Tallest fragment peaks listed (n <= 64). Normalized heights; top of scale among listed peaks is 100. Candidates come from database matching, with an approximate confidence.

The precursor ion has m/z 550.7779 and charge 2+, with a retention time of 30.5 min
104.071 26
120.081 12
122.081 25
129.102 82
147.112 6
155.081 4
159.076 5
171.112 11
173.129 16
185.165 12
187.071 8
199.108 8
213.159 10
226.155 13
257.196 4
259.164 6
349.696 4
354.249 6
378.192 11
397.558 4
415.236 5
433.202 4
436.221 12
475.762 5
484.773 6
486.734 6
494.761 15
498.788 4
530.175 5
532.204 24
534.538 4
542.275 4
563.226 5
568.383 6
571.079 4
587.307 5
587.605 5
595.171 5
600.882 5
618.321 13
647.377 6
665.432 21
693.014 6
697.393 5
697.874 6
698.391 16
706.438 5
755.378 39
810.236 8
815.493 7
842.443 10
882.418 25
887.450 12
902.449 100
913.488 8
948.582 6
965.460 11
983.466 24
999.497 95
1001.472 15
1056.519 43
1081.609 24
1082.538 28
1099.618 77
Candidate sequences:
* TPFHRDQTV	99%
Modified residues: none | Formula: C48H73N15O15 | Calculated mass: 1099.5411 Da | Share of listed intensity explained: 35% | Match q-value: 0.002 | Protein: Transcriptional activator Myb (MYB, P10242) | Location: 433-441 | Organism: Homo sapiens | Observed mass: 1099.541 Da | Order not shown by the fragments: R5-Q7
Annotated peaks: [(120.081, "immonium F"), (171.112, "a2"), (199.108, "b2"), (378.192, "y6++"), (433.202, "b7-NH3++"), (618.321, "y5"), (755.378, "y6"), (882.418, "b7"), (902.449, "y7"), (965.460, "b8-H2O"), (983.466, "b8"), (999.497, "y8")]

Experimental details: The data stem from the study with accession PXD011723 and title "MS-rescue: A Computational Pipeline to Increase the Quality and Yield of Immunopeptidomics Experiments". Organism of origin: Homo sapiens. Measurement was carried out with no protease digestion. The experiment used Orbitrap Fusion Lumos as its mass spectrometer.